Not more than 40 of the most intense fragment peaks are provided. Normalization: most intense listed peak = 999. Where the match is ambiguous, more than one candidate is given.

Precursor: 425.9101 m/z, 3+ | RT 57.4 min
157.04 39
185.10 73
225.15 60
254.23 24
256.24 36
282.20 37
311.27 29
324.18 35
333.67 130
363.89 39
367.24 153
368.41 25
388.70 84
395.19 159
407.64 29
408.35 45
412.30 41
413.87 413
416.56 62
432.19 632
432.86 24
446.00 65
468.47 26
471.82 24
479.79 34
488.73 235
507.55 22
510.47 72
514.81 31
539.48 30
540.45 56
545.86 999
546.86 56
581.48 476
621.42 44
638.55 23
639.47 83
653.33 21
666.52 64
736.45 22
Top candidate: EGLLSHVQTVGK(+8.01), probability 0.99
Chemical formula: C49[13C]6H94N14[15N]2O18; Error: +0.8 ppm; Explained intensity: 30%; Backbone bonds with an ion: 6 of 11; Protein: Phosphoribosylformylglycinamidine synthase subunit PurL (purL, A6QFS7); Residues: 622-633; Taxon: Staphylococcus aureus; Observed mass: 1274.708 Da
Identified fragments: y4 at 412.30; y5 at 540.45; y6 at 639.47; y7++ at 388.70; y8++ at 432.19; y9++ at 488.73; b7 at 736.45; b3-H2O at 282.20; b4-H2O or y4-NH3 at 395.19

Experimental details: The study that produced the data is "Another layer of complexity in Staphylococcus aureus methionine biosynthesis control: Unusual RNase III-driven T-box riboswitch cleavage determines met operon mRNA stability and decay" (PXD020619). Biological source: Staphylococcus aureus subsp. aureus str. Newman. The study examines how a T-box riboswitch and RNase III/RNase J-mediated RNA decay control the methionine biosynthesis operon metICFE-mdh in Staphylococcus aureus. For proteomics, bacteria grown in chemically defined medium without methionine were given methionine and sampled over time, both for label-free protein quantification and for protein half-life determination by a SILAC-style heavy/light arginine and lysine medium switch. The peptides come from proteins digested with trypsin. The fragmentation method was CID. Fragment masses are of low resolution, good to about 0.5 m/z.